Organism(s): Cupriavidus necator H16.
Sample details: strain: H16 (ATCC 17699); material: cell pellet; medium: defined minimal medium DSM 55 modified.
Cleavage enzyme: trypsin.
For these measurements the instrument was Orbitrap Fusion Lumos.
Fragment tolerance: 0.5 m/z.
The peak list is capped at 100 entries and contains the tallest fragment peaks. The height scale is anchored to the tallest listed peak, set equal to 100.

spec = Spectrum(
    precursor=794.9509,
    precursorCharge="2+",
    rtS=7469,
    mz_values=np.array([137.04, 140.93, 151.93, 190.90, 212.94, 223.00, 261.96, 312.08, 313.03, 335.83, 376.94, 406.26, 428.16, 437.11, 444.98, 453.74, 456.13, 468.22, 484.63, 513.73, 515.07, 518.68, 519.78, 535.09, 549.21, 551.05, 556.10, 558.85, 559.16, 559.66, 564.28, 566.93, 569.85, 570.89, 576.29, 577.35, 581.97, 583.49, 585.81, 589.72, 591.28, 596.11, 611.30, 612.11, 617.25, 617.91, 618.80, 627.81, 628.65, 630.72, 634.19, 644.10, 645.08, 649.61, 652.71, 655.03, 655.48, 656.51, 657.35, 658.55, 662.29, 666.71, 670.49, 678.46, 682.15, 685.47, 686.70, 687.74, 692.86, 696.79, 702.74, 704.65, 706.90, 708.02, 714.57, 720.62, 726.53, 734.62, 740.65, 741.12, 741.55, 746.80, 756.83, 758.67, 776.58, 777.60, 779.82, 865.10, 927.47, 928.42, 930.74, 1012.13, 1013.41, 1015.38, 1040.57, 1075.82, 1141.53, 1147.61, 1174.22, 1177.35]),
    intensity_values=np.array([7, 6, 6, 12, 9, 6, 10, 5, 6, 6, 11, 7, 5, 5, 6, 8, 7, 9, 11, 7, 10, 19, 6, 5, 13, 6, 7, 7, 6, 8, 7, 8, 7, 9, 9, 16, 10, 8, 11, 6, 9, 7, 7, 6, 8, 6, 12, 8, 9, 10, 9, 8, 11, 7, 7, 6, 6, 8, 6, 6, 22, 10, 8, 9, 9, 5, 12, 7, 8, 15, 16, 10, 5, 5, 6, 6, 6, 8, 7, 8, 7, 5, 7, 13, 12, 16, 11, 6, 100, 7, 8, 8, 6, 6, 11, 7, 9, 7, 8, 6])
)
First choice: AFNDTLPLTGVVLTK, probability 90%
Formula: C73H121N17O22
Monoisotopic mass: 1587.8872 Da
Matched intensity: 22%
Cleavages seen: 3 of 14
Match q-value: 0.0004
Protein match: Signal recognition particle protein (ffh, Q0K6Q5)
Precursor neutral mass: 1587.887 Da
Identified fragments: 927.47 y9+, 1040.57 y10+, 1141.53 y11+, 549.21 b5+, 662.29 b6+, 644.10 b6-H2O+, 645.08 b6-NH3+, 1013.41 b10-NH3+, 190.90 a2+, 634.19 a6+, 928.42 y9+ isotope